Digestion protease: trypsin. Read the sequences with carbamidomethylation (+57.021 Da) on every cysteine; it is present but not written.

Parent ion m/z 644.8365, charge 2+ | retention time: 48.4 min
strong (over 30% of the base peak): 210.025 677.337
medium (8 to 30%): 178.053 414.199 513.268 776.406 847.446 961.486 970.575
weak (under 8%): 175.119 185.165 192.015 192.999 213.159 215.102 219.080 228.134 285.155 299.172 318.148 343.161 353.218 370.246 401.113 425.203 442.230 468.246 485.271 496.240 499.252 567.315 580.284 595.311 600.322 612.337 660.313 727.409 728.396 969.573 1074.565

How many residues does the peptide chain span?
Its length is 12 residues.

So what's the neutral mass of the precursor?
Neutral mass: 1287.658 Da; formula: (m/z − 1.00728) × 2.

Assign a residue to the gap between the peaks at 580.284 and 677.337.
The difference is 97.053, which corresponds to proline (P), residue mass 97.053.

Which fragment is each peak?
y1 175.12; y5 580.28; y6 677.34; y7 776.41; y8 847.45; y9 961.49; y10 1074.57; b2 215.10; b4 442.23; b5 513.27; b6 612.34; y6-NH3 660.31; b4-NH3 425.20; b5-NH3 496.24; a5 485.27; internal LN 228.13; internal NAV 285.16; internal LNA 299.17; internal DLN 343.16; internal DLNA 414.20

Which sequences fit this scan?
1. VDLNAVPANGYR: firm, 99%

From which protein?
Bacterial repeat domain-containing protein (cbdbA1717, A0A916KNF3), residues 130 to 141.

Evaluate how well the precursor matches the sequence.
The theoretical value, m/z 644.8359, yields a relative error of +1.0 ppm.

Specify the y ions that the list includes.
y1, y5, y6, y7, y8, y9 and y10.

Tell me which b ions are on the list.
b2, b4, b5 and b6.